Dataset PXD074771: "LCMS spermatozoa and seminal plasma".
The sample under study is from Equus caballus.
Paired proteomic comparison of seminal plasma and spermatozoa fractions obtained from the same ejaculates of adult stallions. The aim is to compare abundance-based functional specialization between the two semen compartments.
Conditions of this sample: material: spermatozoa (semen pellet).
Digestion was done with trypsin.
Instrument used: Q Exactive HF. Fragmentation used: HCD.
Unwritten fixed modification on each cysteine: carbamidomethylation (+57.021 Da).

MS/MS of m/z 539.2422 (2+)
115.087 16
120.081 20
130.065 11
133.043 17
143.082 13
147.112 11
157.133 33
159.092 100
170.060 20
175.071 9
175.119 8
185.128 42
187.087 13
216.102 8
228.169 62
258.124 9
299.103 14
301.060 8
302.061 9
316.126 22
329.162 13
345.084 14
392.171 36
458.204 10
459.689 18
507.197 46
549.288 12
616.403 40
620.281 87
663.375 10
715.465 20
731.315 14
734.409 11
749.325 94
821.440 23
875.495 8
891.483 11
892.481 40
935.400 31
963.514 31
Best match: AAWEIDCGR (secure)
Mods: only the fixed ones | Elemental formula: C45H68N14O15S | Calculated monoisotopic mass: 1076.4709 Da | Intensity explained: 50% | Bonds covered: 6 of 8 | Protein: Medium-chain specific acyl-CoA dehydrogenase, mitochondrial (ACADM, A0A3Q2HVF7) | Measured neutral mass: 1076.470 Da
Fragment matches:
115.087 16 a2
120.081 20 none
130.065 11 none
133.043 17 immonium C(cam)
143.082 13 b2
147.112 11 none
157.133 33 none
159.092 100 immonium W
170.060 20 none
175.071 9 none
175.119 8 y1
185.128 42 none
187.087 13 none
216.102 8 none
228.169 62 none
258.124 9 int(AW)
299.103 14 none
301.060 8 none
302.061 9 none
316.126 22 none
329.162 13 b3
345.084 14 none
392.171 36 y3
458.204 10 b4
459.689 18 y7-17(2+)
507.197 46 y4
549.288 12 none
616.403 40 none
620.281 87 y5
663.375 10 none
715.465 20 none
731.315 14 y6-18
734.409 11 none
749.325 94 y6
821.440 23 none
875.495 8 none
891.483 11 none
892.481 40 none
935.400 31 y7
963.514 31 none